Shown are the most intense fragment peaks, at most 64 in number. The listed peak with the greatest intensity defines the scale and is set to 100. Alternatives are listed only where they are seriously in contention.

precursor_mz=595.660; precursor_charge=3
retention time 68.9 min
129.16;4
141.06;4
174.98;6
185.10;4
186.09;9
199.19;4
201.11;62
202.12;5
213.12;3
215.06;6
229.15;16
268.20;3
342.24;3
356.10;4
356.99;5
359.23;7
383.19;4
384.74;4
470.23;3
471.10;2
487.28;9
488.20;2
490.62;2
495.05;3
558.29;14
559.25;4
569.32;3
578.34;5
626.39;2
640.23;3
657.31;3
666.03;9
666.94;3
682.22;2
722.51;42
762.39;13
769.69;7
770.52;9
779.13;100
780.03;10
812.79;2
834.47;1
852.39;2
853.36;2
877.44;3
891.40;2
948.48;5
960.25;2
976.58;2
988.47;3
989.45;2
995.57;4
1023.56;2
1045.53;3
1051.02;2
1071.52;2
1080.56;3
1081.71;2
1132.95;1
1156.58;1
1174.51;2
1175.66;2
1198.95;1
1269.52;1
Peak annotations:
174.98  y1
201.11  a2
229.15  b2
359.23  y3
470.23  y4-NH3
487.28  y4
488.20  y4 iso1
558.29  y5
559.25  y5 iso1
666.03  y12++
722.51  y13++
762.39  y7
779.13  y14++
877.44  b8-NH3
891.40  y8
988.47  y9
989.45  y9 iso1
1023.56  b9
1045.53  y10
1080.56  b10
1081.71  b10 iso1
1174.51  y11
Assignment: DILLREGPEGFAQAIR, 99%
Chemical formula: C79H129N23O24 | Backbone bonds with an ion: 13 of 15 | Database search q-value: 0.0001 | Organism: Xenopus laevis

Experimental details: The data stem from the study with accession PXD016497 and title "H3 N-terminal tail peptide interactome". Sample source (organism): Xenopus laevis. Recorded for this sample: material: egg extract; extract: biotinylated H3.3 N-terminal tail peptide pull-down, streptavidin beads. The sample was digested using trypsin. Spectra were acquired by HCD fragmentation; the instrument was Orbitrap Fusion. Fragment m/z values are accurate only to about 0.5.